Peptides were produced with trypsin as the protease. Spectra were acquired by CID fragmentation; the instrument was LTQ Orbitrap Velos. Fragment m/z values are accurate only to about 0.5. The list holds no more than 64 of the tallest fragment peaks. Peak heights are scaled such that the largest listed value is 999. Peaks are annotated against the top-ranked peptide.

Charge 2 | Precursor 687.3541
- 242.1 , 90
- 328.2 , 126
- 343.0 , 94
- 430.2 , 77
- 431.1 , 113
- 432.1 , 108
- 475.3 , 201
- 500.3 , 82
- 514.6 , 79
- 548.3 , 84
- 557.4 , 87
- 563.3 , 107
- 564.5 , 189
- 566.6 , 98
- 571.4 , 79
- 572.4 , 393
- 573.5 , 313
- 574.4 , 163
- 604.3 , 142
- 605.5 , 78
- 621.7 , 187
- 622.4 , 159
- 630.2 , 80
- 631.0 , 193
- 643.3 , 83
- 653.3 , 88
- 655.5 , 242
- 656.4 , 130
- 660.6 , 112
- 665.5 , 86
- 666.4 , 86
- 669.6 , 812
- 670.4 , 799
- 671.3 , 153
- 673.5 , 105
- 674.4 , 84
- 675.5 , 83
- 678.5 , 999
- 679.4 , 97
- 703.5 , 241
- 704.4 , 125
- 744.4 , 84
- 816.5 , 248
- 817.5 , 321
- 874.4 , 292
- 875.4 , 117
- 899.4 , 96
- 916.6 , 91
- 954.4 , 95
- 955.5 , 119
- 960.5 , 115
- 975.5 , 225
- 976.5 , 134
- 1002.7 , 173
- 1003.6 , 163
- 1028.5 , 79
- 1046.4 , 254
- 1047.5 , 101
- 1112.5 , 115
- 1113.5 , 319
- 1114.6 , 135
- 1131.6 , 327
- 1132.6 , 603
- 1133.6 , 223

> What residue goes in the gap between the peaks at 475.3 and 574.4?
The gap amounts to 99.1; the matching residue is valine (V) at residue mass 99.1.

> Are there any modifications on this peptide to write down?
No, none to report.

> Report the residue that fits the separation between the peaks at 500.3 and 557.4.
The residue matching the gap of 57.1 is glycine (G), residue mass 57.0.

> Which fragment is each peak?
475.3	y5
574.4	y6
703.5	y7
817.5	y8
874.4	y9
975.5	y10
1046.4	y11
630.2	y13^2
328.2	b3
500.3	b5
557.4	b6
899.4	b9
1028.5	y11-H2O
653.3	b7-H2O
678.5	p-H2O^2
704.4	y7 M+1
875.4	y9 M+1
976.5	y10 M+1
1047.5	y11 M+1

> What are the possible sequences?
DLVATGNEVTAGAR
Match probability: 99%

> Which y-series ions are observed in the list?
y5, y6, y7, y8, y9, y10, y11 and y13.

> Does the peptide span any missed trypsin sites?
It has none.